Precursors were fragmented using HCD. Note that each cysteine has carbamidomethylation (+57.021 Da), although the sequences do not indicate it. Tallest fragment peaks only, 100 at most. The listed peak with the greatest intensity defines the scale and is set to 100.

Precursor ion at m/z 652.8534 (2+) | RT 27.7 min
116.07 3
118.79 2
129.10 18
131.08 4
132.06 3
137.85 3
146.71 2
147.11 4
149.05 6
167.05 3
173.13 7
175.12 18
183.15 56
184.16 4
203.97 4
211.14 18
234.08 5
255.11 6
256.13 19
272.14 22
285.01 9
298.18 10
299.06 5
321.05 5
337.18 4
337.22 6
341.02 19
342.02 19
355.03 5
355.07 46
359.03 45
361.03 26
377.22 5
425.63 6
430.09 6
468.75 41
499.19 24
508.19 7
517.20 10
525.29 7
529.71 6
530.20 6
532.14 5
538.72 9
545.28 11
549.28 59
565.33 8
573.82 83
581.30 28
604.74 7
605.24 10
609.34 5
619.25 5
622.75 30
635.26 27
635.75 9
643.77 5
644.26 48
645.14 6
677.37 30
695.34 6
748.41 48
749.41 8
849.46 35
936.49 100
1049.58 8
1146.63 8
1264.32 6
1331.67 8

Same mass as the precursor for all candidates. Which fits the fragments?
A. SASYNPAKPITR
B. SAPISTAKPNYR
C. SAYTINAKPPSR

B, sequence SAPISTAKPNYR. b and y ion matches: 4 for A, 13 for B and 5 for C.

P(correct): 99%
Assigned peaks: a2 (131.08) | y1 (175.12) | int PI-CO (183.15) | int PI (211.14) | b3 (256.13) | int PIS (298.18) | y8²⁺ (468.75) | y9²⁺ (525.29) | y4 (549.28) | y10²⁺ (573.82) | y11²⁺ (609.34) | y5 (677.37) | y6 (748.41) | y7 (849.46) | y8 (936.49) | y9 (1049.58) | y10 (1146.63)